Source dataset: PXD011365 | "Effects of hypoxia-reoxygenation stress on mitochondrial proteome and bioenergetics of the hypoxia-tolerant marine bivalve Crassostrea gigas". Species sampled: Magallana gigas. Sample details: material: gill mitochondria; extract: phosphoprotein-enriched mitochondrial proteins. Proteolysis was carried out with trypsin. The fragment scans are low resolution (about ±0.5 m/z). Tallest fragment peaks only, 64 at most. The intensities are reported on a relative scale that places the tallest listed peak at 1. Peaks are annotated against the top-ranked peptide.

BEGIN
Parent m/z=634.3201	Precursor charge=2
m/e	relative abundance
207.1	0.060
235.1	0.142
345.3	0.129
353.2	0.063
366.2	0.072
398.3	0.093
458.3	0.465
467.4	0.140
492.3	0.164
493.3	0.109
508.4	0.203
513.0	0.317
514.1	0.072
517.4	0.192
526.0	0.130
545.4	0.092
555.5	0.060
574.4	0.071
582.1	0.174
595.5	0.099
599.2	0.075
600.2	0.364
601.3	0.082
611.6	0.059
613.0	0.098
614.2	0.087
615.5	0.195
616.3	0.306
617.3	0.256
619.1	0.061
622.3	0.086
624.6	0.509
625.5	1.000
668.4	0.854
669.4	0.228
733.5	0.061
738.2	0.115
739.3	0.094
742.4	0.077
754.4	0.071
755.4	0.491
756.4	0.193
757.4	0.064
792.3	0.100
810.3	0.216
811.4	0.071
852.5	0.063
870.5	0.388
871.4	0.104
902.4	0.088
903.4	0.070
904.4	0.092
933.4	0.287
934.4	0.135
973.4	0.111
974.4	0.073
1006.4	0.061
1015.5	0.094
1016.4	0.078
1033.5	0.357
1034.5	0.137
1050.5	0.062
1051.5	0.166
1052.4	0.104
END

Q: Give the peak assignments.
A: [(207.1, "a2"), (235.1, "b2"), (398.3, "b3"), (458.3, "y4"), (517.4, "y9²⁺"), (600.2, "b5"), (601.3, "b5 isotope"), (625.5, "precursor-H2O²⁺"), (668.4, "y6"), (669.4, "y6 isotope"), (755.4, "y7"), (756.4, "y7 isotope"), (792.3, "b7-H2O"), (810.3, "b7"), (811.4, "b7 isotope"), (852.5, "y8-H2O"), (870.5, "y8"), (871.4, "y8 isotope"), (1006.4, "b9"), (1033.5, "y9"), (1034.5, "y9 isotope")]

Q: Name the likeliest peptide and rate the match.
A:
1. YAYDSPLPVSR [firm, 99%]

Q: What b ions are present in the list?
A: b2, b3, b5, b7 and b9.

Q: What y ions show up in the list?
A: y4, y6, y7, y8 and y9.